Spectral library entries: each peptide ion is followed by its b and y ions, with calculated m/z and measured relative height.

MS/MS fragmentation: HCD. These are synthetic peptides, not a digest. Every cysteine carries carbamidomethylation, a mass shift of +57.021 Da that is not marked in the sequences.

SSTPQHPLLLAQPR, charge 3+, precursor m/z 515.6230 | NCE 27
175.07 <120> b2
236.14 <10> y4++
272.17 <60> y2
276.12 <10> b3
292.68 <40> y5++
349.22 <20> y6++
400.23 <80> y3
454.29 <120> y8++
471.27 <230> y4
522.82 <180> y9++
573.32 <20> b11++
584.35 <180> y5
586.85 <50> y10++
635.37 <1000> y11++
685.90 <370> y12++
697.44 <120> y6
729.41 <40> y13++
810.52 <20> y7
907.57 <210> y8
1044.63 <40> y9

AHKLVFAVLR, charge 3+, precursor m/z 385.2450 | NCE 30
175.12 <250> y1
194.14 <20> y3++
209.10 <280> b2
275.18 <30> b5++
288.20 <330> y2
303.19 <30> y5++
337.20 <110> b3
348.71 <20> b6++
387.27 <610> y3
450.28 <200> b4
458.31 <1000> y4
473.32 <20> y8++
541.85 <30> y9++
549.35 <90> b5
605.38 <440> y5
696.42 <20> b6
704.45 <60> y6
767.46 <20> b7
817.53 <60> y7

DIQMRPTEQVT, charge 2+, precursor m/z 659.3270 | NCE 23
120.07 <70> y1
219.13 <200> y2
229.12 <130> b2
347.19 <40> y3
357.18 <140> b3
486.23 <50> b8++
488.22 <30> b4
545.27 <80> y9++
550.26 <1000> b9++
577.28 <50> y5
599.80 <890> b10++
644.32 <260> b5
674.34 <140> y6
830.44 <80> y7
842.42 <60> b7
961.48 <110> y8
971.46 <170> b8
1089.54 <80> y9
1099.52 <580> b9
1198.59 <60> b10